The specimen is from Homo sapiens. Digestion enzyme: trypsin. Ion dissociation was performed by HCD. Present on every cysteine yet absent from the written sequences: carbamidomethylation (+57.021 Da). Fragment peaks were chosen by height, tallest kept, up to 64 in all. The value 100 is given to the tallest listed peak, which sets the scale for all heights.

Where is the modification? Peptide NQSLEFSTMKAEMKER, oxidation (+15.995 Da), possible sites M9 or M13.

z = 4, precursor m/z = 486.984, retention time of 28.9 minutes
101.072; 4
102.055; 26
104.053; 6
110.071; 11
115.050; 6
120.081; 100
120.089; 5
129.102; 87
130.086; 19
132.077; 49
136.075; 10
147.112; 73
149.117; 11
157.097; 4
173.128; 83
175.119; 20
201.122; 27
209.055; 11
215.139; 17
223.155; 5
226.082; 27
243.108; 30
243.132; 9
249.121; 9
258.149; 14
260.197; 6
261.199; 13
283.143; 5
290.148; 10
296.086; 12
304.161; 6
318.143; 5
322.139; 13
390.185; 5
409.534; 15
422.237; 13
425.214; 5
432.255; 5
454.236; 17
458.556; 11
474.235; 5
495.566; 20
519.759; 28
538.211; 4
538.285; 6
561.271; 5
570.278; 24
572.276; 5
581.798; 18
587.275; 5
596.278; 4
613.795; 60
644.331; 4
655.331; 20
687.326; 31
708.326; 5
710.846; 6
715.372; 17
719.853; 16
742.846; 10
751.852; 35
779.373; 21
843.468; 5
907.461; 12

Compatible with y(7)^2 at 454.236, y(6) at 779.373 and y(7) at 907.461: M13. Not compatible: M9. Site assignment: M13 (NQSLEFSTMKAEM[+15.9949]KER).

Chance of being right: 99%
Annotation: immonium F = 120.081, internal-SL-CO = 173.128, y(10)^2 = 613.795, y(12)^2 = 751.852, y(11)^2 = 687.326, b(2) = 243.108, y(8)^2 = 519.759, internal-SL = 201.122, b(2)-NH3 = 226.082, immonium E = 102.055, y(9)^2 = 570.278, y(6) = 779.373, y(11)-CH4SO^2 = 655.331, y(1) = 175.119, y(10)-CH4SO^2 = 581.798, y(7)^2 = 454.236, internal-LE-CO = 215.139, y(6)-CH4SO = 715.372, y(12)-CH4SO^2 = 719.853, y(10)^3 = 409.534, y(4)-CH4SO^2 = 258.149, y(7)-CH4SO^2 = 422.237, y(7) = 907.461, y(11)^3 = 458.556, y(12)-H2O^2 = 742.846, y(4)^2 = 290.148, internal-LE = 243.132, y(2) = 304.161, immonium M = 104.053, y(3) = 432.255, y(7)-CH4SO = 843.468, y(5) = 708.326, y(6)^2 = 390.185, b(4)-H2O = 425.214, y(5)-CH4SO = 644.331, immonium Q = 101.072